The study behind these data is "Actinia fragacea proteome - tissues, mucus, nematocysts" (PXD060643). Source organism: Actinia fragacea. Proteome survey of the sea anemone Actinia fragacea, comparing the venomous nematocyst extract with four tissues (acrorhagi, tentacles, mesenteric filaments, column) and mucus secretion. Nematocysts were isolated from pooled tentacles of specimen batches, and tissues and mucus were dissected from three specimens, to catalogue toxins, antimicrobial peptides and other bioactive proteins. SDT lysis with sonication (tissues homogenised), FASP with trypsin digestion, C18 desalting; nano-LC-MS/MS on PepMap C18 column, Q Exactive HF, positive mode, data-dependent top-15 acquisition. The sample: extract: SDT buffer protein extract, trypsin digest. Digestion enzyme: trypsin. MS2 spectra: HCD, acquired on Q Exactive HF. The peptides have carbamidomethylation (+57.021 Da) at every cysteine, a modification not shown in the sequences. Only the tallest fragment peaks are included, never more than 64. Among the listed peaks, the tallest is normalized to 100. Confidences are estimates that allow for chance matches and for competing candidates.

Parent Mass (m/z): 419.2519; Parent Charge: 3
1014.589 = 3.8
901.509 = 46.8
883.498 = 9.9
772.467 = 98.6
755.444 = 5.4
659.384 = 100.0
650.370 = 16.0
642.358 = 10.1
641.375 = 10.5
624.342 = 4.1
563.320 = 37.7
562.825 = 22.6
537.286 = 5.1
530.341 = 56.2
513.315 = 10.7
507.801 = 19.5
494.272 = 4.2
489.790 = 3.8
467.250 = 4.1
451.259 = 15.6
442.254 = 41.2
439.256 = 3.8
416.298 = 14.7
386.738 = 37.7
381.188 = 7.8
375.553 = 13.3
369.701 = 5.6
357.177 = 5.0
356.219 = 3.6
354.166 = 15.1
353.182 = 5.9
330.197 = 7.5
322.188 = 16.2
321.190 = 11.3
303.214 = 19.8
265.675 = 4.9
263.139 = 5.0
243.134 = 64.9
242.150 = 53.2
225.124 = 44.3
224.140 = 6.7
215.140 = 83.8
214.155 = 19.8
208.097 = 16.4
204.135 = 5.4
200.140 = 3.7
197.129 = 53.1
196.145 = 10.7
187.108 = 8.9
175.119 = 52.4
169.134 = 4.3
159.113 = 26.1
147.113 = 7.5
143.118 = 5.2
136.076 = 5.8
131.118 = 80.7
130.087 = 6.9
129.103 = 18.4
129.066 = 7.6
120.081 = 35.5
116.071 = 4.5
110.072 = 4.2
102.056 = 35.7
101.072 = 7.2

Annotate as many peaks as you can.
175.119 = y1, 303.214 = y2, 416.298 = y3, 530.341 = y4, 265.675 = y4(2+), 659.384 = y5, 330.197 = y5(2+), 772.467 = y6, 386.738 = y6(2+), 901.509 = y7, 451.259 = y7(2+), 1014.589 = y8, 507.801 = y8(2+), 242.150 = b2, 200.140 = y3-17(2+), 513.315 = y4-17, 641.375 = y5-18, 642.358 = y5-17, 321.190 = y5-18(2+), 755.444 = y6-17, 883.498 = y7-18, 442.254 = y7-18(2+), 562.825 = y9-18(2+), 563.320 = y9-17(2+), 224.140 = b2-18, 225.124 = b2-17, 467.250 = b4-17, 214.155 = a2, 215.140 = internal LE-28, 243.134 = internal LE, 356.219 = internal LEI, 357.177 = internal IEN, 101.072 = Imm-Q, 102.056 = Imm-E

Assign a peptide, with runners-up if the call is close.
LQLEIENLKR
Estimated probability: 99%
Next best: n/a

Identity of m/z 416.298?
The ion observed at m/z 416.298 is y3. It represents the last 3 residues (LKR), charge 1+.

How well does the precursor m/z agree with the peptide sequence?
Compared with the calculated m/z (419.2505), the error amounts to +3.4 ppm.

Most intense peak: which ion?
The annotation at m/z 659.384 is y5, which stands for the last 5 residues (ENLKR), charge 1+.

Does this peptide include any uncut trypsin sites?
Yes, 1; the enzyme did not cut after K9.